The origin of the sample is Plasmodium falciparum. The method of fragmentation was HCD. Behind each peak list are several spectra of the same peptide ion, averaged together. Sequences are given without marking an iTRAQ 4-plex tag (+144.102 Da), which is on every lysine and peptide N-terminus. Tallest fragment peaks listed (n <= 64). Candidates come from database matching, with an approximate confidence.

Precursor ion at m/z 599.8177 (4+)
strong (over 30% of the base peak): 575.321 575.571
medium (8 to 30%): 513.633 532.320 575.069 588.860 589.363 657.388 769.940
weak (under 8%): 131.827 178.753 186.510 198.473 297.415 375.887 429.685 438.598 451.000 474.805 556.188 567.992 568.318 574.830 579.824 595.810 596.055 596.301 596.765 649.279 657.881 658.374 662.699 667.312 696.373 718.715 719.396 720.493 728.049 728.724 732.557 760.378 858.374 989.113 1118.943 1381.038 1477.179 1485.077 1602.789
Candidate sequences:
1) SVHFY[Phospho]PQHLDGNTLKK - moderate
2) S[Phospho]VHFYPQHLDGNTLKK - very weak
The site of the modification is ambiguous.
Organism: Plasmodium falciparum
Peak identities (first sequence):
| m/z | ion |
|---|---|
| 474.805 | y6^2+ |
| 532.320 | y7^2+ |
| 588.860 | y8^2+ |
| 657.388 | y9^2+ |
| 438.598 | y9^3+ |
| 769.940 | y11^2+ |
| 513.633 | y11^3+ |
| 858.374 | b5 |
| 429.685 | b5^2+ |
| 667.312 | b9^2+ |
| 575.321 | p-H3PO4^4+ |
| 575.571 | p-H3PO4^4+ isotope |
| 589.363 | y8^2+ isotope |
| 657.881 | y9^2+ isotope |
| 658.374 | y9^2+ 2nd isotope |